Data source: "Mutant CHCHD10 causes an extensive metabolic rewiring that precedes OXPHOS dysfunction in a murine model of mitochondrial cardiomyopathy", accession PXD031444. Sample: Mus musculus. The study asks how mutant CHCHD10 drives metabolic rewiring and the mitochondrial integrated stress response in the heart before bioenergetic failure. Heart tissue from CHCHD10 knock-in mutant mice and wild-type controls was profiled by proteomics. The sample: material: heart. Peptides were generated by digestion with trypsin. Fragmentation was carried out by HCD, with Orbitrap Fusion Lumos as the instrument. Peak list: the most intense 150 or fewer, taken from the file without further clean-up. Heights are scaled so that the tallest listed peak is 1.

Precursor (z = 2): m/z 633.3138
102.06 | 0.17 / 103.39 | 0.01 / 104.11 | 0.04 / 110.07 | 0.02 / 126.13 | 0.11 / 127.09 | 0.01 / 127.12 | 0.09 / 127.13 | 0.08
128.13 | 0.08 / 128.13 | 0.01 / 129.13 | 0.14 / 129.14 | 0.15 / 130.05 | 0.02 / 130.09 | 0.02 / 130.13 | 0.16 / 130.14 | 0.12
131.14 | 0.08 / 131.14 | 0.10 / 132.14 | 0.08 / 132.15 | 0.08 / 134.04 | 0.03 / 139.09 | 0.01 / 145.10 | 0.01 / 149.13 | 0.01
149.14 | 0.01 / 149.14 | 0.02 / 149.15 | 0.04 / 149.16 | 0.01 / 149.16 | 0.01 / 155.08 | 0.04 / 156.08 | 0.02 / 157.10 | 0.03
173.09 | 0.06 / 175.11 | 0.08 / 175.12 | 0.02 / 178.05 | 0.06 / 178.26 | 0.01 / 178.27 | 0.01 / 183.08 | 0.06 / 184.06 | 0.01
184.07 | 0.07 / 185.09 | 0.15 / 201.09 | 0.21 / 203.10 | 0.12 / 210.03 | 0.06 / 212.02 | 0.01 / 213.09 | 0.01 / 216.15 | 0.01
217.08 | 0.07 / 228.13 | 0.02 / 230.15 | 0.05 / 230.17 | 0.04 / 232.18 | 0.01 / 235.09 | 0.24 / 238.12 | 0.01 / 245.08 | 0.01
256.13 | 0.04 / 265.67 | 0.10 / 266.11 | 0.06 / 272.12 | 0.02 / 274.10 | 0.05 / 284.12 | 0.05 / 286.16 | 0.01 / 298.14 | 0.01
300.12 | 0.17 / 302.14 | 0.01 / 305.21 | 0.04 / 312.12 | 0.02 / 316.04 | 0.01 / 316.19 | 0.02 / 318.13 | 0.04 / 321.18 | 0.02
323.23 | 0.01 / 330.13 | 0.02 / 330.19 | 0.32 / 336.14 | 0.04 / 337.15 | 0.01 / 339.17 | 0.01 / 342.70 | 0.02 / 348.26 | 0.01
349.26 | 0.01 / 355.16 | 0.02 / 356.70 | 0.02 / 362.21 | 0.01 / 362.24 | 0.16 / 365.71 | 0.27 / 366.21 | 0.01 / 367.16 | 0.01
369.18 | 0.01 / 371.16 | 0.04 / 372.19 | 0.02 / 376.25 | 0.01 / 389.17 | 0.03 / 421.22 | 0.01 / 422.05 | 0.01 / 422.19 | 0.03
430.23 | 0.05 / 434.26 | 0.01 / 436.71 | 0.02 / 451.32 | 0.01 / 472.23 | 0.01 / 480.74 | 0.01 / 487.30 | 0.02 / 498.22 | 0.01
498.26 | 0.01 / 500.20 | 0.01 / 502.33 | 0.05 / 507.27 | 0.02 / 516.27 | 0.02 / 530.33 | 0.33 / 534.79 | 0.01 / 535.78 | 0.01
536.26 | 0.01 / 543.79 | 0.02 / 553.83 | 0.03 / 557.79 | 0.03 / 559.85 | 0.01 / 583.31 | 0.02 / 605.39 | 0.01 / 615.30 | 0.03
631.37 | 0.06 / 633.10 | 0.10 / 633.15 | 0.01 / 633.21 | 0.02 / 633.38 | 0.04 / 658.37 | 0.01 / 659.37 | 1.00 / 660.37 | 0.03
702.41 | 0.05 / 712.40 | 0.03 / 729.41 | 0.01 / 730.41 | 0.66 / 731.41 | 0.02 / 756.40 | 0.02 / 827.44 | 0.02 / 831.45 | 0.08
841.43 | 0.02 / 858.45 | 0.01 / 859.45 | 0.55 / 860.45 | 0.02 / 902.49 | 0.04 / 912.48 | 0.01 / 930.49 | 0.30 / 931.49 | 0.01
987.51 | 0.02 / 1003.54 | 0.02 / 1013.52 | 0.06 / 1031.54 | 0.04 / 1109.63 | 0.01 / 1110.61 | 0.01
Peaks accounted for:
* 235.09 = y(2)
* 336.14 = y(3)
* 362.24 = b(1)
* 530.33 = b(3)
* 659.37 = b(4)
* 730.41 = b(5)
* 859.45 = b(6)
* 930.49 = b(7)
* 1031.54 = b(8)
* 217.08 = y(2)-H2O
* 318.13 = y(3)-H2O
* 389.17 = y(4)-H2O
* 712.40 = b(5)-H2O
* 841.43 = b(6)-H2O
* 912.48 = b(7)-H2O
* 1013.52 = b(8)-H2O
* 502.33 = a(3)
* 631.37 = a(4)
* 702.41 = a(5)
* 831.45 = a(6)
* 902.49 = a(7)
* 1003.54 = a(8)
* 145.10 = internal-AT-CO
* 155.08 = internal-AT-H2O
* 173.09 = internal-AT
* 175.11 = internal-TT-CO
* 183.08 = internal-AE-H2O
* 185.09 = internal-TT-H2O
* 201.09 = internal-AE
* 203.10 = internal-TT
* 272.12 = internal-AEA
* 284.12 = internal-EAT-H2O
* 298.14 = internal-PAE
* 302.14 = internal-EAT
* 312.12 = internal-EAE-H2O
* 330.13 = internal-EAE
* 369.18 = internal-PAEA
* 498.22 = internal-PAEAE
* 102.06 = E immonium
* 305.21 = tag ion
* 126.13 = reporter
* 127.12 = reporter
* 127.13 = reporter
* 128.13 = reporter
* 128.13 = reporter
* 129.13 = reporter
* 129.14 = reporter
* 130.13 = reporter
* 130.14 = reporter
* 131.14 = reporter
* 131.14 = reporter
* 132.14 = reporter
* 132.15 = reporter
* 660.37 = b(4) iso1
* 731.41 = b(5) iso1
* 860.45 = b(6) iso1
* 931.49 = b(7) iso1
Rank 1: [+304.2071]-GPAEAEATTD (0.99)
Elemental formula: C46[13C]7H85N11[15N]2O22
Calculated monoisotopic mass: 1264.6108 Da
Share of listed intensity explained: 70%
Bond coverage: 7 of 9
From protein: Twinfilin-1 (Twf1, Q91YR1)
Organism: Mus musculus